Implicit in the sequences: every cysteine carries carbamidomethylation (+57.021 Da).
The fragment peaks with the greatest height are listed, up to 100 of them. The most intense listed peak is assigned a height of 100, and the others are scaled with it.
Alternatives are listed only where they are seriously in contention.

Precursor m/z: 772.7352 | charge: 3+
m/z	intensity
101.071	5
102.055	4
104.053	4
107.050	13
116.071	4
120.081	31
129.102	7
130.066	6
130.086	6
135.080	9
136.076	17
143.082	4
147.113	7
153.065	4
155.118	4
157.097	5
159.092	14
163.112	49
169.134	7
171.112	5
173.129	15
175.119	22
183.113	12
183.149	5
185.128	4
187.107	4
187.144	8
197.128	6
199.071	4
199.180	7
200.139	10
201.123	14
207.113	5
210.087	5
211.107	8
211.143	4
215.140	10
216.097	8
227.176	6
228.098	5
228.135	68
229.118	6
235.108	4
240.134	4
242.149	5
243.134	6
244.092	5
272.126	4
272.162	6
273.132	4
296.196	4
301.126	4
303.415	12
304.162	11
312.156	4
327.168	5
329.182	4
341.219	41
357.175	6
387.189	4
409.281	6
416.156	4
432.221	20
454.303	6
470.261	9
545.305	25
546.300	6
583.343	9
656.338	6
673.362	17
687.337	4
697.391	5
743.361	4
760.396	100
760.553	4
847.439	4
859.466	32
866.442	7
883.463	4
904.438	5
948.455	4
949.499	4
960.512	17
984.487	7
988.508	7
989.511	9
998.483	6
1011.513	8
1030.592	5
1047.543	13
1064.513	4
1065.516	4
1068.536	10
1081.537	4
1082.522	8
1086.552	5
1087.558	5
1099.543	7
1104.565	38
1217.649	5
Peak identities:
175.119  y1
304.162  y2
432.221  y3
545.305  y4
673.362  y5
760.396  y6
859.466  y7
960.512  y8
1047.543  y9
1104.565  y10
1217.649  y11
228.135  b2
341.219  b3
454.303  b4
583.343  b5
697.391  b6
883.463  b7
1099.543  b9
656.338  y5-NH3
1086.552  y10-H2O
211.107  b2-NH3
866.442  b7-NH3
1081.537  b9-H2O
1082.522  b9-NH3
200.139  a2
171.112  internal LG
173.129  internal TV-CO
183.113  internal TV-H2O
187.107  internal VS
187.144  internal TL-CO
197.128  internal TL-H2O
199.180  internal LL-CO
201.123  internal TV
215.140  internal TL
216.097  internal SQ
227.176  internal LL
242.149  internal QL
243.134  internal LE
244.092  internal EN
272.162  internal TLG
329.182  internal SQL
357.175  internal LEN
387.189  internal DTLG
416.156  internal NWD
470.261  internal NLLE
101.071  imm. Q
102.055  imm. E
159.092  imm. W
1087.558  y10-H2O+i
Likeliest peptide: LNLLENWDTLGSTVSQLQER, 0.99
Modifications: none | Chemical formula: C100H162N28O35 | Monoisotopic mass: 2315.1757 Da | Bonds covered: 17 of 19 | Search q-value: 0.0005 | Observed mass: 2315.184 Da | Peptide ends: one end was not made by the enzyme | Order not shown by the fragments: L1-N2, D8-T9

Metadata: The study covers Homo sapiens and Mus musculus. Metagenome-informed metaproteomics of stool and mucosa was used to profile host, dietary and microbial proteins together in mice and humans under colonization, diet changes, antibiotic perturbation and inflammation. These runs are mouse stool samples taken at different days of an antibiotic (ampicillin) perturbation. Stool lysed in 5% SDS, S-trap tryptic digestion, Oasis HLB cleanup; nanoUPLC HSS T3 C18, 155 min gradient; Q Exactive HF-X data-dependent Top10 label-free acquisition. The digestion used trypsin. Frag. method: HCD.